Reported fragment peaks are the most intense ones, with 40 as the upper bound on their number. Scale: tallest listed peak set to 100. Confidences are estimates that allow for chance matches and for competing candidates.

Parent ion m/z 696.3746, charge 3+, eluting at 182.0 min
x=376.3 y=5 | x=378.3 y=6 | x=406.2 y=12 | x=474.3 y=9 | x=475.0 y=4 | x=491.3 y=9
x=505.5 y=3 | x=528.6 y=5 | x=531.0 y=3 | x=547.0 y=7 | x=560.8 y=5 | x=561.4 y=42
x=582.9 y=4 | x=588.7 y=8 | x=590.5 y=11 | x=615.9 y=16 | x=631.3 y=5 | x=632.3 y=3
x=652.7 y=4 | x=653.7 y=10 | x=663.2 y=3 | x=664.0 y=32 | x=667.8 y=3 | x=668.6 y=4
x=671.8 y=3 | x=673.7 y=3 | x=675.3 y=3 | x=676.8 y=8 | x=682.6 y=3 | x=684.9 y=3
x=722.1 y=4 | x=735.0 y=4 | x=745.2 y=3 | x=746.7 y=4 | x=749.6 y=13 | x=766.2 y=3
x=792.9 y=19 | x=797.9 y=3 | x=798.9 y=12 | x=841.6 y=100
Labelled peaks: 376.3 y1, 491.3 y2, 590.5 y3, 841.6 y10^2, 561.4 y10^3, 615.9 y11^3, 406.2 b3, 749.6 b10^2, 798.9 b11^2, 378.3 a3, 474.3 y2-NH3 or y4^2, 792.9 y9^2 or y10-H3PO4^2, 664.0 parent-H3PO4^3
Sequences that fit:
  [Acetyl]-SLYPS[Phospho]LEDLK[TMT6plex]VDK[TMT6plex] 98%
Modified residues: acetylation on the N-terminus, phosphorylation on S5, a TMT 6/10/11-plex tag on K10 and a TMT 6/10/11-plex tag on K13 | Calculated mass: 2086.1005 Da | Backbone bonds with an ion: 5 of 12 | Taxon: Mus musculus | Neutral mass: 2086.102 Da

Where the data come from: The sample was obtained from Mus musculus. Striatum lysed in RIPA, acetone precipitated, reduced/alkylated, trypsin digested, TMT labelled and pooled; phosphopeptides enriched with Fe-NTA; nanoLC on PepMap C18 (240 min gradient), Orbitrap Fusion SPS-MS3. Sample conditions: material: striatum; treatment: L-DOPA; extract: phosphopeptide enrichment (Fe-NTA). The protease used was trypsin. Instrument = Orbitrap Fusion; fragmentation = CID. Low-resolution MS/MS; allow 0.5 m/z on fragment masses.